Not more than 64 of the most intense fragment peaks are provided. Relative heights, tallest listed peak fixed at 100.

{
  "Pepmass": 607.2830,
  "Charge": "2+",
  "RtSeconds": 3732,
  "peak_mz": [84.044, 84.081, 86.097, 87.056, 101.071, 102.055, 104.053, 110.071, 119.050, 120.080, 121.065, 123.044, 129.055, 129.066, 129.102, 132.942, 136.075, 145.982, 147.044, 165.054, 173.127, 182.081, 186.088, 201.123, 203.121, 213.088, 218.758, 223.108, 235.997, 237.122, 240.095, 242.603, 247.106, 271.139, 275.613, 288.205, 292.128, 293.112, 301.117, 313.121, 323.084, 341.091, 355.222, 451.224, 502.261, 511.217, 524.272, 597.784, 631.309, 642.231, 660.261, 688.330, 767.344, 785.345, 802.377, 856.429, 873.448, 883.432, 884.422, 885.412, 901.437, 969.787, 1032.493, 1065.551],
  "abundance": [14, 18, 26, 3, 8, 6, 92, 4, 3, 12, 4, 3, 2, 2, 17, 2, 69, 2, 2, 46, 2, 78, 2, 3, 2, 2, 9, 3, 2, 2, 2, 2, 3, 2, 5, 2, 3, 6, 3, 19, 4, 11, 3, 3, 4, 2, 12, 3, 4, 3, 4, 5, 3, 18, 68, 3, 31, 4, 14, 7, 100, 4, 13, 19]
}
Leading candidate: KLMEEGNVMY
Estimated confidence: 99%
Monoisotopic mass: 1212.5519 Da
Precursor error: -0.4 ppm
Explained intensity: 71%
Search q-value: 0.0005
From protein: Protein TANC1 (TANC1, Q9C0D5)
Location: 1291-1300
Organism: Homo sapiens
Observed mass: 1212.551 Da
Order not fixed by the main ion series: K1-E4
Fragment ions: 84.04 (immonium E-H2O); 84.08 (immonium K-NH3); 86.10 (immonium L/I); 87.06 (immonium N); 102.06 (immonium E); 104.05 (immonium M); 136.08 (immonium Y); 182.08 (y1); 271.14 (internal GNV); 313.12 (y2); 355.22 (b3-H2O); 451.22 (b8++); 502.26 (b4); 631.31 (b5); 688.33 (b6); 785.35 (b7-NH3); 802.38 (b7); 873.45 (a8); 883.43 (b8-H2O); 884.42 (b8-NH3); 901.44 (b8); 1032.49 (b9)

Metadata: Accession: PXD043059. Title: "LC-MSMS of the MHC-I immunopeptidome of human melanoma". Source species: Homo sapiens. Enzyme field: none; sample not digested. The mass spectrometer used for acquisition was orbitrap.